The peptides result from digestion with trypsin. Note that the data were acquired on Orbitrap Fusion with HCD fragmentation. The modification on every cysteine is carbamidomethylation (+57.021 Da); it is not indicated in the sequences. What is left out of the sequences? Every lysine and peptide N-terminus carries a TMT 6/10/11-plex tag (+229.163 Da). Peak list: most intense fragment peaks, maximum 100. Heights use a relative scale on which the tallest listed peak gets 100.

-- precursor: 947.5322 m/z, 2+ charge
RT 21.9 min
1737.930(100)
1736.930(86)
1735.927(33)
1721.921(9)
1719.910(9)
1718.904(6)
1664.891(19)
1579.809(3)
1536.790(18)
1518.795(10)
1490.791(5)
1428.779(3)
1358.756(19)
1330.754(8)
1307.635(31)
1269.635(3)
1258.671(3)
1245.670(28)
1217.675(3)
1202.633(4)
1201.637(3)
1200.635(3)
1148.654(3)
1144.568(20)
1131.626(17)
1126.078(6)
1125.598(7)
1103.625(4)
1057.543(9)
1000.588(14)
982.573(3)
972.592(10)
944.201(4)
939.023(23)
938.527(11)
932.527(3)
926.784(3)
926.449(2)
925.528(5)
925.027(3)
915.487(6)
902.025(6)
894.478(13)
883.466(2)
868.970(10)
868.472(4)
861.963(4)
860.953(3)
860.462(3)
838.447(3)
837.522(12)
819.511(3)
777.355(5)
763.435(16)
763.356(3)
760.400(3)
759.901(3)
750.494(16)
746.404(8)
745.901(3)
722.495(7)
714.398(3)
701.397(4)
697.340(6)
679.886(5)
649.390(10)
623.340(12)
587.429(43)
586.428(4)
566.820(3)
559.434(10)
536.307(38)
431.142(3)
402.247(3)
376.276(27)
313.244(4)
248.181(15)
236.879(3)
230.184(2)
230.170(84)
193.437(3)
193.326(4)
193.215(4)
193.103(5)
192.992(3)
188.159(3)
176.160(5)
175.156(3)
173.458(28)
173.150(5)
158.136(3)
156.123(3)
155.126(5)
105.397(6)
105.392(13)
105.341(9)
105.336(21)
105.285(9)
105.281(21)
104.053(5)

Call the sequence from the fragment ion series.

The precursor has m/z 947.5322 and charge 2+, which gives a neutral mass of 1893.050 Da.

Starting from water plus a proton (19.018), the y series reads from the C-terminus:
y1 376.276: +357.258 = K(+229.16)
y2 536.307: +160.031 = C(+57.02)
y3 649.390: +113.083 = L/I
y4 763.435: +114.045 = N
y5 894.478: +131.043 = M
y6 1057.543: +163.065 = Y
y7 1144.568: +87.025 = S
y8 1307.635: +163.067 = Y
MH+ minus the last y ion: 586.42 = K(+229.16) with the terminal +229.16

The b-ion series, read from the N-terminus, with a start of 1.007 (one proton):
b1 587.429: +586.422 = K(+229.16) with the terminal +229.16
b2 750.494: +163.065 = Y
b3 837.522: +87.028 = S
b4 1000.588: +163.066 = Y
b5 1131.626: +131.038 = M
b6 1245.670: +114.044 = N
b7 1358.756: +113.086 = L/I
b8 1518.795: +160.039 = C(+57.02)
Difference between MH+ less water and the last b ion: 357.25 = K(+229.16)

The peptide in the match is KYSYMNICK, at 1893.046 Da by calculation. Telling L from I takes more than these masses.

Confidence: 99%
Peak labels:
* 230.170 = intact tag
* 587.429 = b1
* 536.307 = y2
* 1307.635 = y8
* 1245.670 = b6
* 376.276 = y1
* 939.023 = p-NH3^2+
* 1144.568 = y7
* 1358.756 = b7
* 1131.626 = b5
* 750.494 = b2
* 763.435 = y4
* 1000.588 = b4
* 894.478 = y5
* 623.340 = b6^2+
* 837.522 = b3
* 938.527 = p-H2O^2+
* 559.434 = a1
* 1518.795 = b8
* 649.390 = y3
* 972.592 = a4
* 1057.543 = y6
* 746.404 = y4-NH3
* 1330.754 = a7
* 722.495 = a2
* 1490.791 = a8
* 679.886 = b7^2+
* 104.053 = immonium M
* 1217.675 = a6
* 982.573 = b4-H2O
* 760.400 = b8^2+ 13C
* 819.511 = b3-H2O
* 759.901 = b8^2+